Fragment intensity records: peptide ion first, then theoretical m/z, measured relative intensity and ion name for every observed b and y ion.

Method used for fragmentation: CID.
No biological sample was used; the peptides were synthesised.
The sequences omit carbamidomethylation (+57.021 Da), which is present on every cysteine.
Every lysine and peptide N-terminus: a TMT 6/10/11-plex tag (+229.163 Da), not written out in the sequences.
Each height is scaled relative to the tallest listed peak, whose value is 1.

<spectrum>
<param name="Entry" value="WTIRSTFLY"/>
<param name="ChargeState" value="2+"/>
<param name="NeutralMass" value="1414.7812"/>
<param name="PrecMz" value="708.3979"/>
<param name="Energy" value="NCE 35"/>
<mz>617.861 561.319 1000.546 517.297 630.381 1121.630 416.250 393.711 487.785 786.482 899.499 543.281 295.165 1234.715 437.261 974.562 442.234 450.253</mz>
<intensity>1.00 0.59 0.42 0.18 0.18 0.18 0.16 0.15 0.13 0.12 0.12 0.10 0.06 0.06 0.05 0.04 0.01 0.01</intensity>
<ion>"b8 2+" "b7 2+" "y8" "b2" "b3" "b7" "b1" "y6 2+" "b6 2+" "b4" "y7" "y4" "y2" "b8" "b5 2+" "b6" "y3" "y7 2+"</ion>
</spectrum>

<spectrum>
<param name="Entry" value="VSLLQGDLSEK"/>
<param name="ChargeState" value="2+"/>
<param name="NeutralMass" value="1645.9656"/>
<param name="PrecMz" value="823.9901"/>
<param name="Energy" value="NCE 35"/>
<mz>705.434 942.546 877.483 642.439 770.497 1318.742 529.355 1005.541 1118.625 376.276 416.271 592.350 329.239 1271.704 505.318 1055.630 1231.710 1142.662 659.874 827.519 503.274</mz>
<intensity>1.00 0.82 0.54 0.46 0.44 0.41 0.40 0.34 0.34 0.26 0.24 0.24 0.21 0.16 0.12 0.12 0.12 0.08 0.06 0.04 0.02</intensity>
<ion>"y4" "b7" "y6" "b4" "b5" "y10" "b3" "y7" "y8" "y1" "b2" "y3" "b1" "b10" "y2" "b8" "y9" "b9" "y10 2+" "b6" "y7 2+"</ion>
</spectrum>

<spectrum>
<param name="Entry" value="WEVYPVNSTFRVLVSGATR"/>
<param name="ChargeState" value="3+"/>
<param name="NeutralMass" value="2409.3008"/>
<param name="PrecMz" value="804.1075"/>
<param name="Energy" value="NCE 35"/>
<mz>998.037 933.515 1118.602 644.361 545.292 1068.078 807.424 883.981 960.533 910.998 1003.545 703.410 1032.559 416.250 590.326 1117.588 491.257 704.389 404.225 753.923 854.456 603.851 553.327 647.367 904.477 1105.648 958.579 1204.620 1305.668 1452.736 347.204 1206.695 1603.891</mz>
<intensity>1.00 0.98 0.72 0.65 0.58 0.43 0.42 0.33 0.30 0.27 0.27 0.25 0.25 0.18 0.17 0.17 0.15 0.15 0.10 0.10 0.10 0.08 0.07 0.07 0.07 0.07 0.03 0.03 0.03 0.03 0.02 0.02 0.02</intensity>
<ion>"y18 2+" "y17 2+" "b18 2+" "b3" "b2" "b17 2+" "b4" "y16 2+" "b14 2+" "b13 2+" "b6" "y7" "b16 2+" "b1" "y6" "b7" "y5" "y13 2+" "y4" "y14 2+" "b12 2+" "y11 2+" "y10 2+" "y12 2+" "b5" "y10" "y9" "b8" "b9" "b10" "y3" "y11" "y15"</ion>
</spectrum>

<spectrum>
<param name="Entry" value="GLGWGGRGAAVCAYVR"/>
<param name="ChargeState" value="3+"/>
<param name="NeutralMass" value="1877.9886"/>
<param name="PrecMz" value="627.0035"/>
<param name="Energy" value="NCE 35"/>
<mz>803.411 721.880 606.346 457.297 966.483 668.318 852.946 686.361 838.424 767.387 740.367 757.419 643.377 556.812 618.817 700.398 796.909 508.288 521.293 909.461 400.276 437.251 485.775 287.192 419.716 561.795 590.306 711.857 384.197 274.187 334.663 455.234 483.745</mz>
<intensity>1.00 0.79 0.57 0.33 0.30 0.27 0.27 0.26 0.21 0.17 0.15 0.15 0.14 0.12 0.11 0.11 0.11 0.10 0.09 0.09 0.06 0.05 0.05 0.04 0.04 0.04 0.04 0.04 0.03 0.02 0.02 0.02 0.01</intensity>
<ion>"b14 2+" "b13 2+" "b11 2+" "b3" "y9" "y5" "b15 2+" "b12 2+" "y7" "y6" "y14 2+" "b6" "b4" "b10 2+" "y12 2+" "b5" "y15 2+" "y4" "b9 2+" "y8" "b2" "y3" "b8 2+" "b1" "y7 2+" "y10 2+" "y11 2+" "y13 2+" "y6 2+" "y2" "y5 2+" "y8 2+" "y9 2+"</ion>
</spectrum>

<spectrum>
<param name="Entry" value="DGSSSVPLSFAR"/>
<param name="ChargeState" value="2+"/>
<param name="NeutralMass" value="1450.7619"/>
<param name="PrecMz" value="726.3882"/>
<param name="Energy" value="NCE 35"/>
<mz>762.383 690.393 1107.579 663.315 345.197 963.526 972.520 1277.657 876.494 789.462 489.251 576.283 1059.552 1050.558 1206.620 402.219 480.257 859.436 345.700 593.341 393.224 246.156</mz>
<intensity>1.00 0.66 0.52 0.46 0.24 0.20 0.20 0.18 0.16 0.13 0.12 0.12 0.11 0.10 0.08 0.07 0.07 0.07 0.04 0.03 0.02 0.01</intensity>
<ion>"b6" "y6" "y11" "b5" "b1" "y9" "b8" "b11" "y8" "y7" "b3" "b4" "b9" "y10" "b10" "b2" "y4" "b7" "y6 2+" "y5" "y3" "y2"</ion>
</spectrum>

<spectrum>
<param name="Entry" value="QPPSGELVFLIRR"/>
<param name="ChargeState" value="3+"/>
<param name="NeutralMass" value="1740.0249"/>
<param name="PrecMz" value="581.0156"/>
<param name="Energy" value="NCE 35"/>
<mz>692.409 783.964 358.229 825.430 552.334 458.808 938.514 704.457 557.388 175.119 643.883 352.732 444.304 551.840 402.266 639.366 523.329 696.388 803.525 1037.583 331.220 455.282 595.356 279.198 916.609 1184.651 1410.819 1297.735</mz>
<intensity>1.00 0.94 0.48 0.45 0.44 0.43 0.21 0.20 0.15 0.13 0.13 0.10 0.09 0.09 0.08 0.08 0.07 0.06 0.06 0.06 0.05 0.04 0.04 0.03 0.02 0.02 0.02 0.01</intensity>
<ion>"y12 2+" "b12 2+" "b1" "b6" "b3" "y7 2+" "b7" "y5" "y4" "y1" "y11 2+" "y5 2+" "y3" "y9 2+" "y6 2+" "b4" "y8 2+" "b5" "y6" "b8" "y2" "b2" "y10 2+" "y4 2+" "y7" "b9" "b11" "b10"</ion>
</spectrum>

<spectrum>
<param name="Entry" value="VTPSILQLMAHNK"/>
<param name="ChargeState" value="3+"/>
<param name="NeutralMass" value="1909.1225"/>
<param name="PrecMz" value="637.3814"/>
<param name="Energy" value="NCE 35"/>
<mz>490.319 727.455 627.378 698.415 829.455 376.276 314.192 840.539 968.598 791.453 1283.760 710.913 614.371 740.929 767.934 942.539 349.711 527.339 430.286 1081.682 471.773 415.231 1212.722 592.345 1070.598 329.239 535.803 692.403 245.663 1183.682</mz>
<intensity>1.00 0.94 0.72 0.65 0.45 0.35 0.34 0.31 0.29 0.19 0.19 0.18 0.16 0.16 0.16 0.15 0.14 0.14 0.13 0.13 0.12 0.11 0.11 0.09 0.08 0.07 0.06 0.04 0.01 0.01</intensity>
<ion>"y2" "b5" "y3" "y4" "y5" "y1" "y3 2+" "b6" "b7" "y12 2+" "b10" "b11 2+" "b4" "y11 2+" "b12 2+" "y6" "y4 2+" "b3" "b2" "b8" "y6 2+" "y5 2+" "b9" "y8 2+" "y7" "b1" "y7 2+" "y10 2+" "y2 2+" "y8"</ion>
</spectrum>

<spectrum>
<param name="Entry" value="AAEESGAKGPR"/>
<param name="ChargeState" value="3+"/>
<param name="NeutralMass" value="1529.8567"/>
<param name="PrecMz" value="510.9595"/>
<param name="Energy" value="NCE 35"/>
<mz>451.274 630.330 501.287 601.843 678.880 615.836 175.119 372.244 717.362 407.758 272.172 515.796 580.317 774.383 301.207 329.193 343.729 379.248 845.420 757.488</mz>
<intensity>1.00 0.56 0.50 0.28 0.19 0.18 0.07 0.07 0.07 0.06 0.05 0.05 0.05 0.05 0.04 0.04 0.04 0.03 0.03 0.01</intensity>
<ion>"y7 2+" "b4" "b3" "b8 2+" "b10 2+" "y10 2+" "y1" "b2" "b5" "y6 2+" "y2" "y8 2+" "y9 2+" "b6" "b1" "y3" "y4 2+" "y5 2+" "b7" "y5"</ion>
</spectrum>

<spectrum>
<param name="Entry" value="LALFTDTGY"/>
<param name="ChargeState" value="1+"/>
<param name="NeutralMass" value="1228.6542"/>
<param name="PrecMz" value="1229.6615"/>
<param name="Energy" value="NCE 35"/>
<mz>890.518 1048.588 991.566 674.444 527.375 775.492 414.291 343.254</mz>
<intensity>1.00 0.39 0.30 0.28 0.26 0.16 0.15 0.02</intensity>
<ion>"b6" "b8" "b7" "b4" "b3" "b5" "b2" "b1"</ion>
</spectrum>

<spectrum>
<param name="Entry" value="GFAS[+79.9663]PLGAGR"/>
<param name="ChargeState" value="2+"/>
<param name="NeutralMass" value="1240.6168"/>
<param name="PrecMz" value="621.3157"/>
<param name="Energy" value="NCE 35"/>
<mz>570.336 360.199 882.432 1067.512 505.297 434.260 473.283 939.454 1010.491 232.140 303.178 478.223 672.296 737.334 808.371 287.192</mz>
<intensity>1.00 0.11 0.07 0.05 0.04 0.03 0.03 0.03 0.03 0.02 0.02 0.02 0.02 0.02 0.02 0.01</intensity>
<ion>"y6" "y4" "b6" "b9" "b3" "b2" "y5" "b7" "b8" "y2" "y3" "y9 2+" "b4" "y7" "y8" "b1"</ion>
</spectrum>

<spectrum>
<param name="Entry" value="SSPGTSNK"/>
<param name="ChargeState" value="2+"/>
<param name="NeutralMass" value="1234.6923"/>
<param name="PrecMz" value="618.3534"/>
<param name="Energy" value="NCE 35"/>
<mz>832.473 404.234 376.276 317.202 919.505 577.351 490.319 735.420 659.356 558.308 678.398 860.431 460.256 746.388 416.740 501.287 368.214</mz>
<intensity>1.00 0.49 0.36 0.31 0.31 0.17 0.15 0.11 0.08 0.07 0.07 0.07 0.06 0.06 0.05 0.02 0.01</intensity>
<ion>"y6" "b2" "y1" "b1" "y7" "y3" "y2" "y5" "b5" "b4" "y4" "b7" "y7 2+" "b6" "y6 2+" "b3" "y5 2+"</ion>
</spectrum>

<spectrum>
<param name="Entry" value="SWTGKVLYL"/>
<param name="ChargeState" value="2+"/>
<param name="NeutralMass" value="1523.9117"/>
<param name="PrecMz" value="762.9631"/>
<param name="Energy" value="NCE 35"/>
<mz>697.416 615.884 559.342 509.808 921.597 1022.645 1208.724 317.202 604.329 503.282 661.351 864.576 1018.609 1117.677 1230.761 604.866</mz>
<intensity>1.00 0.88 0.45 0.29 0.10 0.10 0.08 0.06 0.06 0.05 0.02 0.02 0.02 0.02 0.02 0.01</intensity>
<ion>"b8 2+" "b7 2+" "b6 2+" "b5 2+" "y6" "y7" "y8" "b1" "b3" "b2" "b4" "y5" "b5" "b6" "b7" "y8 2+"</ion>
</spectrum>

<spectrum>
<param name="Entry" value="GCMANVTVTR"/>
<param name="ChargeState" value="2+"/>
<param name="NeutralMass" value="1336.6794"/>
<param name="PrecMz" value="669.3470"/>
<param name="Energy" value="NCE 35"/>
<mz>763.343 649.300 578.263 862.411 963.459 447.222 760.431 1163.575 689.394 1062.527 891.472 476.283 1051.502 287.192 575.351 276.167 375.235 345.201 288.179 446.239 526.255</mz>
<intensity>1.00 0.93 0.91 0.69 0.57 0.51 0.45 0.39 0.37 0.33 0.32 0.23 0.20 0.17 0.17 0.12 0.11 0.09 0.04 0.03 0.01</intensity>
<ion>"b5" "b4" "b3" "b6" "b7" "b2" "y7" "b9" "y6" "b8" "y8" "y4" "y9" "b1" "y5" "y2" "y3" "y6 2+" "y5 2+" "y8 2+" "y9 2+"</ion>
</spectrum>